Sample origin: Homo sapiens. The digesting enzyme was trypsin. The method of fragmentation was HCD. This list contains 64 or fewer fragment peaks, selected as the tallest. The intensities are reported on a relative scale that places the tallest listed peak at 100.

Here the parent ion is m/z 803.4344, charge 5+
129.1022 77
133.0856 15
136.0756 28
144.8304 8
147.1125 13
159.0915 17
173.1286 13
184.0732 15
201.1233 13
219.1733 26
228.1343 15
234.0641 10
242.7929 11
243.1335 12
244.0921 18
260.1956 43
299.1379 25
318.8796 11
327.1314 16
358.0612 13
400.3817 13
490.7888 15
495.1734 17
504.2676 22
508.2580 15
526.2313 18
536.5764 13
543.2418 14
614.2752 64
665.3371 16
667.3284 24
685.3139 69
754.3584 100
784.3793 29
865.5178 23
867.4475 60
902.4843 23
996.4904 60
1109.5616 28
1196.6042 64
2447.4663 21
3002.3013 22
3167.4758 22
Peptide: ILKPGGIWINLGPLLYHFENLANELSIELSYEDIK selected as M+1 - more likely than not, 75%; or ILKPGGIWIN(+0.98)LGPLLYHFENLANELSIELSYEDIK - less likely, 5%
Observed mass: 4012.136 Da (M+1 peak)
Marked peaks for the leading candidate: y6 = 754.3584; y1-H2O = 129.1022; y10 = 1196.6042; y8 = 996.4904; y7 = 867.4475; y2 = 260.1956; y9 = 1109.5616; imm Y = 136.0756; y5 = 667.3284; b8 = 865.5178; y4 = 504.2676; int(EN) = 244.0921; int(SYED) = 495.1734; imm W = 159.0915; int(IN) = 228.1343; int(LS) = 201.1233; int(LS-CO) = 173.1286; y1 = 147.1125; int(EL) = 243.1335